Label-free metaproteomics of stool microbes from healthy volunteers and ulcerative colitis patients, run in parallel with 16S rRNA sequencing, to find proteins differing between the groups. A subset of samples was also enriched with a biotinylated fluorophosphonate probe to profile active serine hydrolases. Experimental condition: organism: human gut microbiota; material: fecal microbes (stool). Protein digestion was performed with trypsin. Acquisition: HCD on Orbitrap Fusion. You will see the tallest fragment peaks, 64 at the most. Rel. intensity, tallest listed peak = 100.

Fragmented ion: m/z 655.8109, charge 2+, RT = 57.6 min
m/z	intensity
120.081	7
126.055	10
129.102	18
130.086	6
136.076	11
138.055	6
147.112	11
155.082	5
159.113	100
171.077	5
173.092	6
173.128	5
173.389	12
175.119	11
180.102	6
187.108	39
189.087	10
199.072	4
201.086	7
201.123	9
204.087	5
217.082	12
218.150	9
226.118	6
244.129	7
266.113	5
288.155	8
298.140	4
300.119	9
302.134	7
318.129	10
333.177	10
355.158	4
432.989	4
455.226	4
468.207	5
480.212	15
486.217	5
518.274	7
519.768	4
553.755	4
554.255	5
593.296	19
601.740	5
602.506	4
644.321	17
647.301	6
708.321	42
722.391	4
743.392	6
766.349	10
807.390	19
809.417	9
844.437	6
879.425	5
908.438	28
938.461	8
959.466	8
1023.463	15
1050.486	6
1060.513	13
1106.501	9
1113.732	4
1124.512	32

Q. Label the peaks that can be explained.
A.
147.112 y(1)+
218.150 y(2)+
333.177 y(3)+
480.212 y(4)+
593.296 y(5)+
708.321 y(6)+
807.390 y(7)+
908.438 y(8)+
1023.463 y(9)+
1124.512 y(10)+
187.108 b(2)+
288.155 b(3)+
129.102 y(1)-H2O+
130.086 y(1)-NH3+
201.123 y(2)-NH3+
644.321 y(6)-CH4SO+
743.392 y(7)-CH4SO+
844.437 y(8)-CH4SO+
959.466 y(9)-CH4SO+
1060.513 y(10)-CH4SO+
1106.501 y(10)-H2O+
553.755 y(10)-H2O++
486.217 b(5)-H2O+
159.113 a(2)+
647.301 precursor-NH3++
189.087 internal TD-CO
199.072 internal TD-H2O
217.082 internal TD
300.119 internal TDT-H2O
318.129 internal TDT
554.255 y(10)-H2O++ isotope

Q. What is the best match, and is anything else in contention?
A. SVTDTVDIM[+15.9949]DAK
P(correct): 99%